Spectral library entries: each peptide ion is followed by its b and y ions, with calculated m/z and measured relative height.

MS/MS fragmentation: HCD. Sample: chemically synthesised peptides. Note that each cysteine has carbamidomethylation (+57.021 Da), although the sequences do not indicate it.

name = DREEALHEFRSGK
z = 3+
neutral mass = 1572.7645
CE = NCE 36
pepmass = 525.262
147.113 <300> <y1>
204.134 <200> <y2>
265.614 <200> <b4++>
272.135 <300> <b2>
291.166 <500> <y3>
297.672 <100> <y5++>
357.674 <100> <b6++>
362.193 <100> <y6++>
401.178 <400> <b3>
426.204 <1801> <b7++>
430.722 <4299> <y7++>
447.267 <500> <y4>
487.264 <1600> <y8++>
490.725 <1100> <b8++>
522.783 <400> <y9++>
530.221 <2800> <b4>
564.259 <100> <b9++>
587.304 <200> <y10++>
594.336 <4500> <y5>
601.258 <5898> <b5>
642.310 <200> <b10++>
651.826 <300> <y11++>
714.342 <10000> <b6>
723.378 <7500> <y6>
851.401 <200> <b7>
860.437 <2100> <y7>
END

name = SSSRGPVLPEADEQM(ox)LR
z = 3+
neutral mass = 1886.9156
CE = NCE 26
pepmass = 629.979
175.119 <200> <y1>
288.203 <200> <y2>
336.177 <200> <b7++>
392.719 <700> <b8++>
404.187 <100> <y6++>
435.238 <200> <y3>
439.705 <200> <y7++>
441.246 <500> <b9++>
505.767 <400> <b10++>
541.285 <500> <b11++>
552.753 <10000> <y9++>
563.297 <600> <y4>
609.295 <600> <y10++>
671.347 <2300> <b7>
692.340 <500> <y5>
784.431 <7300> <b8>
807.367 <1200> <y6>
857.433 <100> <y15++>
878.404 <1400> <y7>
1007.446 <700> <y8>
1010.527 <300> <b10>
1081.564 <100> <b11>
1104.499 <2100> <y9>
END

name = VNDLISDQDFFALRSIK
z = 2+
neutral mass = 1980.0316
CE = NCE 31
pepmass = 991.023
147.113 <500> <y1>
214.119 <1200> <b2>
260.197 <200> <y2>
329.146 <10000> <b3>
347.229 <500> <y3>
442.230 <5098> <b4>
503.330 <1100> <y4>
555.314 <1300> <b5>
612.840 <400> <y10++>
616.414 <900> <y5>
642.346 <200> <b6>
670.354 <200> <y11++>
687.451 <1700> <y6>
713.870 <1100> <y12++>
757.373 <300> <b7>
770.412 <1200> <y13++>
826.954 <1899> <y14++>
834.520 <1200> <y7>
884.467 <1200> <y15++>
941.489 <1100> <y16++>
981.588 <3000> <y8>
1000.458 <200> <b9>
1096.615 <1700> <y9>
1224.674 <2600> <y10>
1339.700 <1899> <y11>
1426.733 <8198> <y12>
1539.817 <2100> <y13>
1652.901 <200> <y14>
1767.928 <200> <y15>
END

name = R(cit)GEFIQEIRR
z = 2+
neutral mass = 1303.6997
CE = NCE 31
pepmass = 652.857
175.119 <4800> <y1>
215.114 <300> <b2>
344.156 <600> <b3>
407.748 <100> <y6++>
444.304 <1700> <y3>
481.283 <3899> <y7++>
491.225 <300> <b4>
545.804 <900> <y8++>
565.801 <500> <b9++>
573.347 <900> <y4>
574.315 <10000> <y9++>
701.405 <1700> <y5>
814.489 <400> <y6>
861.410 <100> <b7>
961.558 <300> <y7>
1090.600 <300> <y8>
1130.595 <1700> <b9>
1147.622 <400> <y9>
END

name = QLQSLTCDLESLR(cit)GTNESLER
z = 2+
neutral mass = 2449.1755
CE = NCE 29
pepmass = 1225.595
175.119 <1300> <y1>
242.150 <1700> <b2>
304.162 <400> <y2>
370.208 <1300> <b3>
417.246 <500> <y3>
457.241 <500> <b4>
504.278 <1500> <y4>
570.325 <400> <b5>
633.320 <400> <y5>
671.372 <400> <b6>
747.363 <2000> <y6>
848.411 <1300> <y7>
905.432 <10000> <y8>
1062.517 <2900> <y9>
1175.601 <500> <y10>
1262.634 <2600> <y11>
1391.676 <1500> <y12>
1504.760 <900> <y13>
1779.818 <400> <y15>
END

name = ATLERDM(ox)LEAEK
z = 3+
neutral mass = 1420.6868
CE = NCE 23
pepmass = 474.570
147.113 <200> <y1>
173.092 <1600> <b2>
347.193 <200> <y3>
476.235 <100> <y4>
504.245 <400> <y8++>
568.766 <2900> <y9++>
589.319 <100> <y5>
625.308 <10000> <y10++>
675.832 <2100> <y11++>
END

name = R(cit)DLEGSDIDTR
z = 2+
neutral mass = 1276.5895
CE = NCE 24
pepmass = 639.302
175.119 <300> <y1>
273.119 <1000> <b2>
276.167 <2600> <y2>
386.203 <1000> <b3>
391.194 <1500> <y3>
446.704 <100> <y8++>
503.246 <2300> <y9++>
504.278 <900> <y4>
515.246 <800> <b4>
560.759 <400> <y10++>
619.305 <1400> <y5>
706.337 <1600> <y6>
763.358 <10000> <y7>
774.326 <100> <b7>
892.401 <4500> <y8>
1002.437 <300> <b9>
1005.485 <1700> <y9>
1120.512 <700> <y10>
END

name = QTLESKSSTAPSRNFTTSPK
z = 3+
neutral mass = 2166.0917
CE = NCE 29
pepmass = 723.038
147.113 <400> <y1>
230.114 <3000> <b2>
244.166 <5298> <y2>
331.198 <1000> <y3>
343.198 <300> <b3>
472.240 <300> <b4>
567.799 <1100> <y10++>
653.841 <500> <y12++>
680.361 <1801> <y6>
697.357 <1600> <y13++>
740.873 <6899> <y14++>
804.921 <2900> <y15++>
848.437 <10000> <y16++>
912.958 <6001> <y17++>
962.479 <1400> <b9>
969.500 <8501> <y18++>
1020.024 <1801> <y19++>
1134.590 <500> <y10>
END

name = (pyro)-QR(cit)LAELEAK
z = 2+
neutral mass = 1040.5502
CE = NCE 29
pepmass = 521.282
147.113 <1400> <y1>
218.150 <2600> <y2>
269.124 <6699> <b2>
347.193 <1801> <y3>
382.208 <3201> <b3>
387.224 <1100> <y7++>
453.246 <300> <b4>
460.277 <4600> <y4>
589.319 <6099> <y5>
660.356 <10000> <y6>
773.440 <5801> <y7>
END